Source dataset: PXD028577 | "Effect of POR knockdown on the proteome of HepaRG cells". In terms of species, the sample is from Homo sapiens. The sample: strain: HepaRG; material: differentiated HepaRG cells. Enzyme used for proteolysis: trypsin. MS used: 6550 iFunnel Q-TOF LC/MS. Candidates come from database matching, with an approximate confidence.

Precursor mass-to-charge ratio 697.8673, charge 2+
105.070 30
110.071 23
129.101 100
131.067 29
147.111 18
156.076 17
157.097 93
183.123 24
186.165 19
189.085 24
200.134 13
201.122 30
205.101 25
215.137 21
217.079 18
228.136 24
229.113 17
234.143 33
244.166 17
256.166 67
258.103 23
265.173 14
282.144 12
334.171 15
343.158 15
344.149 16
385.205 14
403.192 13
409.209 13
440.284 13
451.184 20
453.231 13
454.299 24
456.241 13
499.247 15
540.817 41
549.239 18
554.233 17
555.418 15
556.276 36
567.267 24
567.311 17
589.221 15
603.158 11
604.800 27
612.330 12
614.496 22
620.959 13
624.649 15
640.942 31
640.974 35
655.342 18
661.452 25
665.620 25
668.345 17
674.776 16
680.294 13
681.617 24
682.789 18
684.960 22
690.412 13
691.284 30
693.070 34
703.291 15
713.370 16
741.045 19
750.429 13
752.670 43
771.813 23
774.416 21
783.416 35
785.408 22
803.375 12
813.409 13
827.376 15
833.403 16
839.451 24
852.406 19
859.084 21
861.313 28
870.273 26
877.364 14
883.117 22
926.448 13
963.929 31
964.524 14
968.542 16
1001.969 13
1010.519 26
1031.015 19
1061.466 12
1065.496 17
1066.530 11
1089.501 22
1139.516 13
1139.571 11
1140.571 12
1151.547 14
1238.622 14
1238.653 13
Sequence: [+43.0058]-IVENIQVFDFK
Probability: 90%
Modifications: carbamylation on the N-terminus
Molecular formula: C65H99N15O19
Theoretical neutral mass: 1393.7242 Da
Precursor mass error: -3.0 ppm
Bond coverage: 9 of 10
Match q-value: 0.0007
Neutral mass: 1393.720 Da
Residues whose order the peaks leave open: D9-F10
Fragment annotation:
129.101  a1
147.111  y1
157.097  b1
256.166  b2
343.158  int VEN
385.205  b3
409.209  y3
456.241  int VENI
499.247  b4
556.276  y4
612.330  b5
655.342  y5
783.416  y6
839.451  b7
1010.519  y8
1139.571  y9
1140.571  y9 M+1
1238.653  y10